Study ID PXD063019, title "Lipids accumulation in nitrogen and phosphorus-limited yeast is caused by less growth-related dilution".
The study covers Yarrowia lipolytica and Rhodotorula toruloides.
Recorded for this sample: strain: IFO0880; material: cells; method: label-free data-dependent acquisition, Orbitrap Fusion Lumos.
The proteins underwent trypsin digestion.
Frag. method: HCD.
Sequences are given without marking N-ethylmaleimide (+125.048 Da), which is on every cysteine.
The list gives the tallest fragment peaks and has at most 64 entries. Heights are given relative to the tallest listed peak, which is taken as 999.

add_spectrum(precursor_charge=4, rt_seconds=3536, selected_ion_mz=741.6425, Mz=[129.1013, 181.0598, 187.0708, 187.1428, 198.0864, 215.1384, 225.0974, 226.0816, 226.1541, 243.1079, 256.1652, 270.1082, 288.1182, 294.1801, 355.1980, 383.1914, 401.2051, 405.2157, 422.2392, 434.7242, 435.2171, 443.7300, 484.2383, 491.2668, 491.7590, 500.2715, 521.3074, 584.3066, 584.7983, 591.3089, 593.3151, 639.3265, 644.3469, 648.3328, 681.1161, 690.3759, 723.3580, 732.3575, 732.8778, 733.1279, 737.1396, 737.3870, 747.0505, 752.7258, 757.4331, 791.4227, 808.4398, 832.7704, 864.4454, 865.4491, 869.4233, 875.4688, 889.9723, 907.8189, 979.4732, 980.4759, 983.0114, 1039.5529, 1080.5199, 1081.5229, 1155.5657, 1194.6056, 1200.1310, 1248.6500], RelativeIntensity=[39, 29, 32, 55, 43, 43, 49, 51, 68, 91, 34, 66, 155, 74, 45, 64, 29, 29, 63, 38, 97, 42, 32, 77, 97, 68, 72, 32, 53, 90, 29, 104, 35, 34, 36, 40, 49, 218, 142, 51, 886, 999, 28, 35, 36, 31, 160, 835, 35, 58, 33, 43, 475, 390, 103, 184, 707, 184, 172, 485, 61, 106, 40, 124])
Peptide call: QNPKPPSHLWYTARPTLNATVSSLER
Confidence in the match: good
Modifications: none; Monoisotopic mass: 2962.5413 Da; Precursor error: -0.1 ppm; Backbone bonds with an ion: 12 of 25; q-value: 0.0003; Protein's organism: Rhodotorula toruloides; Residues the ladder does not order: Q1-N2, P6-H8, T12-R14, P15-A19, S22-R26
What each peak is:
  187.1428 int. TL-CO
  215.1384 int. TL
  225.0974 b2-H2O
  226.0816 b2-NH3
  226.1541 int. PK
  243.1079 b2
  434.7242 b8-H2O++
  435.2171 b8-NH3++
  443.7300 b8++
  491.2668 b9-H2O++
  491.7590 b9-NH3++
  500.2715 b9++
  584.3066 b10-H2O++
  584.7983 b10-NH3++
  591.3089 y5
  593.3151 b10++
  644.3469 y12++
  681.1161 y24++++
  690.3759 y6
  737.1396 precursor-H2O++++
  737.3870 precursor-NH3++++
  791.4227 y7
  808.4398 y15++
  832.7704 y22+++
  869.4233 b8-NH3
  875.4688 y23+++
  889.9723 y16++
  907.8189 y24+++
  983.0114 y17++
  1039.5529 y18++
  1200.1310 y21++
  1248.6500 y22++